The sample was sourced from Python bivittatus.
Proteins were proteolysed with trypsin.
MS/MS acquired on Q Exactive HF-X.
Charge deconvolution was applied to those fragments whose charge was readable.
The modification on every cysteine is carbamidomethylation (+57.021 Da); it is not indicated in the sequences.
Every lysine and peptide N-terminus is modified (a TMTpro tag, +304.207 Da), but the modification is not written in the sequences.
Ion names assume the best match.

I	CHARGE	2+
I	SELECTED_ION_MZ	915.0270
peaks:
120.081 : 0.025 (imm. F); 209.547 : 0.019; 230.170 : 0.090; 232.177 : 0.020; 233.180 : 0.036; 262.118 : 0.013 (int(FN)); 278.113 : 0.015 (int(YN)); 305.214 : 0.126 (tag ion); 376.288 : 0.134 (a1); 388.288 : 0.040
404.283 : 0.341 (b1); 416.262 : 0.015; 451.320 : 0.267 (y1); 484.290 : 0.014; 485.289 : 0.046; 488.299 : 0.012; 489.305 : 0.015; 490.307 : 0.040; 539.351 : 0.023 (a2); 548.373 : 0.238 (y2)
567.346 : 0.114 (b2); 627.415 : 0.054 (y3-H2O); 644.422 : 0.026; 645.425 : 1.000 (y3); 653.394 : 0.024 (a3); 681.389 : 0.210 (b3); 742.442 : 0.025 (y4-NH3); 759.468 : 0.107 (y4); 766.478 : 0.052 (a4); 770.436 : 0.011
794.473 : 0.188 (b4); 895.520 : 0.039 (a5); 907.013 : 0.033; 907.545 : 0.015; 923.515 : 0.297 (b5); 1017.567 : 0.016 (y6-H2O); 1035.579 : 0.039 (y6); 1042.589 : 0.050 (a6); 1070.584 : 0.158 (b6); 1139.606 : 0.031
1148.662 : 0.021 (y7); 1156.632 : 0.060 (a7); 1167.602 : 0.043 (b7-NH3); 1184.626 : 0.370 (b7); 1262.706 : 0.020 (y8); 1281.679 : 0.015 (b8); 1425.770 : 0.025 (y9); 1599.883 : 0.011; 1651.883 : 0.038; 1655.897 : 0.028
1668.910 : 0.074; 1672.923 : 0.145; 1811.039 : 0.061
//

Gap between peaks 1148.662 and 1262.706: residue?
Between the peaks lies a gap of 114.044, matching asparagine (N), for which the residue mass is 114.043.

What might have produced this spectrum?
1) VYNLEFNPPK: 99%

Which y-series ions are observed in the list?
y1, y2, y3, y4, y6, y7, y8 and y9.

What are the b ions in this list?
b1, b2, b3, b4, b5, b6, b7 and b8.

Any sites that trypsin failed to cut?
None were missed.